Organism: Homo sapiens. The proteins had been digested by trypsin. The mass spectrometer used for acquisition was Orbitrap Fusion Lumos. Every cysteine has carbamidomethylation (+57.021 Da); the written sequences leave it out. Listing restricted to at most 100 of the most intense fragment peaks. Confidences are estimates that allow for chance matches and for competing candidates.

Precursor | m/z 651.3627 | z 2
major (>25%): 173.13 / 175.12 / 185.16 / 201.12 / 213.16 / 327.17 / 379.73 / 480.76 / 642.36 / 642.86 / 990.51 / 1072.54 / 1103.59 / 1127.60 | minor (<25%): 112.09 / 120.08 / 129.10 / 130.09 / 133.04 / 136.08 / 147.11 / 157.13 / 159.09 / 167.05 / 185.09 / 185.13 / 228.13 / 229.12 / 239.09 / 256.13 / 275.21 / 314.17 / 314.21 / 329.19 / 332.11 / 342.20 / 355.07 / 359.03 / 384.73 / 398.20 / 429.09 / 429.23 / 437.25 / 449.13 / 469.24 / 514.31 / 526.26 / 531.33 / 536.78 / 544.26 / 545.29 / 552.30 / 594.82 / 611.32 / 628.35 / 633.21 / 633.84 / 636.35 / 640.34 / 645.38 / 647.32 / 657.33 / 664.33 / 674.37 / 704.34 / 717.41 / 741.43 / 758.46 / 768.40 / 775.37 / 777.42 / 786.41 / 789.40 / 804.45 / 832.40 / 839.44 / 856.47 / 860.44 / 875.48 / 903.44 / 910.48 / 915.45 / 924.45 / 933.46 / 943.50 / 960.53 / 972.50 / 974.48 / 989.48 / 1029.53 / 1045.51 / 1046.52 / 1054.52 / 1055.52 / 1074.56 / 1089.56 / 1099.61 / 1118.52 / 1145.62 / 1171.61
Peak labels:
175.12  y1 +R
531.33  y4 +SIR
645.38  y5 +N
758.46  y6 +I
379.73  y6^2
437.25  y7^2 +D
960.53  y8 +S
480.76  y8^2
1089.56  y9 +E
545.29  y9^2
594.82  y10^2 +V
213.16  b2 +LV
342.20  b3 +E
429.23  b4 +S
544.26  b5 +D
1127.60  b10
514.31  y4-NH3
628.35  y5-NH3
741.43  y6-NH3
856.47  y7-NH3
943.50  y8-NH3
1072.54  y9-NH3
536.78  y9-NH3^2
1171.61  y10-NH3
185.16  a2
314.21  a3
1099.61  a10
642.36  precursor-H2O^2
642.86  precursor-NH3^2
173.13  internal-SI-CO
201.12  internal-SI
228.13  internal-IN
229.12  internal-VE
332.11  internal-ESD
112.09  imm R-NH3
Candidates: {"LVESDINSIRR": 0.50, "LVESDINSLRR": 0.50}
The sequence fits with Ile and with Leu.
Observed mass: 1300.711 Da